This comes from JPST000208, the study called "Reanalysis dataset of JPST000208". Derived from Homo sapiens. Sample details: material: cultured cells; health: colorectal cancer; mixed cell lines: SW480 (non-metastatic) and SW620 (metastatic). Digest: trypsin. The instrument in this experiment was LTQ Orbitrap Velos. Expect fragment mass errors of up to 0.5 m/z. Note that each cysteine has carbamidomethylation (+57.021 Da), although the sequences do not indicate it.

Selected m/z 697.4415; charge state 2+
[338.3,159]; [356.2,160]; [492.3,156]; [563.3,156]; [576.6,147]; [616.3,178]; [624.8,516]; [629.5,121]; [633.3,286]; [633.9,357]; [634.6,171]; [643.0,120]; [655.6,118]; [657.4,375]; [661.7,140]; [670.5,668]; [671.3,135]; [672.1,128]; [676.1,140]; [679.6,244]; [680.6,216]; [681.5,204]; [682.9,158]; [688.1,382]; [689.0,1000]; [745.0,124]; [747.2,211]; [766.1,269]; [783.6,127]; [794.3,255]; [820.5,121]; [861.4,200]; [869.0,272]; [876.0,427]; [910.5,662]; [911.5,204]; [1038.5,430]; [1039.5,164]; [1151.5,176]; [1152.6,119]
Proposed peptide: NKLKYLAFLRK
Est. probability: 99%
Also possible: none in contention
Modifications: none
Formula: C67H112N18O14
Intensity explained: 29%
Bonds covered: 5 of 10
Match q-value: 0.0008
Residues whose order the peaks leave open: N1-K2, L6-A7, F8-K11
Fragment matches:
ion	m/z
b3-H2O	338.3
b3	356.2
y4	563.3
y9++	576.6
precursor-H2O++	688.1
y6	747.2
y7	910.5
y7 isotope	911.5
y8	1038.5
y8 isotope	1039.5
y9	1151.5
y9 isotope	1152.6